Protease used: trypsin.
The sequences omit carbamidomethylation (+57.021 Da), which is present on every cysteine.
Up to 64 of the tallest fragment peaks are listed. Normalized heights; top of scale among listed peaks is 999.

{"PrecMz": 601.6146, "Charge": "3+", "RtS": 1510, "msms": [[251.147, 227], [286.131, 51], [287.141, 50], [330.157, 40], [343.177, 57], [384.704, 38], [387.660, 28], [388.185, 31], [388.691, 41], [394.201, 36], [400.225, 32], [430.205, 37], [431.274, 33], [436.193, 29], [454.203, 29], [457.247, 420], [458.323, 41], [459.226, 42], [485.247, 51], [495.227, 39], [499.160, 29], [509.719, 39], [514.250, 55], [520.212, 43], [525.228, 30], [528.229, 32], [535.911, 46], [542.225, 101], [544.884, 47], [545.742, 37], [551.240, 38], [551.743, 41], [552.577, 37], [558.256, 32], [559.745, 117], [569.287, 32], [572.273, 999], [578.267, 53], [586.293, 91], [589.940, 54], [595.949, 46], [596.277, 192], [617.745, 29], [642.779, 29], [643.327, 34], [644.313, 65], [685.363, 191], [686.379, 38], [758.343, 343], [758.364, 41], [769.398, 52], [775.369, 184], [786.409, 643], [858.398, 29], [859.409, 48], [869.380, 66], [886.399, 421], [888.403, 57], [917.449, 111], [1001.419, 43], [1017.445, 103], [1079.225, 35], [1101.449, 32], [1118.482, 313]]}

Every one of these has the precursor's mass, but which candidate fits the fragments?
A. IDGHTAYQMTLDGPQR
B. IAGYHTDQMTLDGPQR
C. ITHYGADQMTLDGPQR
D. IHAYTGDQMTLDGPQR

D: IHAYTGDQMTLDGPQR. b and y ions matched in the spectrum: 12 for A, 13 for B, 13 for C and 16 for D.

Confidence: almost certain, 99%
Peak annotations: 251.147 = b2, 343.177 = y6(2+), 384.704 = y7-H2O(2+), 400.225 = y3, 457.247 = y4, 459.226 = y8(2+), 485.247 = b4, 514.250 = y9-H2O(2+), 551.240 = b10-NH3(2+), 551.743 = b10-NH3(2+) isotope, 559.745 = b10(2+), 572.273 = y5, 586.293 = b5, 595.949 = precursor-NH3(3+), 643.327 = b6, 685.363 = y6, 758.343 = b7, 786.409 = y7, 869.380 = b8-NH3, 886.399 = b8, 917.449 = y8, 1017.445 = b9, 1101.449 = b10-NH3, 1118.482 = b10